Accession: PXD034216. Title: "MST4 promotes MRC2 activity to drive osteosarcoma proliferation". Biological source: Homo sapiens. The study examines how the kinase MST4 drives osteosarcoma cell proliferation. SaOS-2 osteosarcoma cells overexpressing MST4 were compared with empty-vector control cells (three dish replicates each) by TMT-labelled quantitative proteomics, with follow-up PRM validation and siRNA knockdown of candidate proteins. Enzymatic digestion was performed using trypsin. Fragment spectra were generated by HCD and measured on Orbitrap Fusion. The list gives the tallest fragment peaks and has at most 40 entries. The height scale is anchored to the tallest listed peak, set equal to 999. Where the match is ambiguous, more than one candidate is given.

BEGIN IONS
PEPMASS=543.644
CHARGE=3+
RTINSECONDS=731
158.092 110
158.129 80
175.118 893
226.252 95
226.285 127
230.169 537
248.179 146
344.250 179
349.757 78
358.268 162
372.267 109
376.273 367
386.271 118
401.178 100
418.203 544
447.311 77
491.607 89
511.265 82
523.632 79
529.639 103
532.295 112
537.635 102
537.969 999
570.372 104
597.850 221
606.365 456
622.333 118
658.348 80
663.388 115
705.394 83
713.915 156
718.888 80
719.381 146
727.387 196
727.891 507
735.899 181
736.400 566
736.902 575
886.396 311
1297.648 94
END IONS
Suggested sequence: [+229.1629]-RK[+229.1629]PGQADNER - confident, 99%
PTMs: a TMT 6/10/11-plex tag on the N-terminus and a TMT 6/10/11-plex tag on K2 | Molecular formula: C62[13C]8H119N21[15N]2O21 | Monoisotopic mass: 1627.9160 Da | Explained intensity: 50% | Protein match: Midasin (MDN1, Q9NU22) | Protein positions: 5099-5108 | Measured neutral mass: 1627.910 Da | Order taken from the database: P3-D7
What each peak is: y(1)-NH3 (158.092), y(1) (175.118), whole tag (230.169), b(2)(2+) (372.267), b(1) (386.271), y(3)-NH3 (401.178), y(3) (418.203), p-NH3(3+) (537.969), b(7)-NH3(2+) (597.850), b(7)(2+) (606.365), y(9)(2+) (622.333), b(8)(2+) (663.388), y(8) (886.396)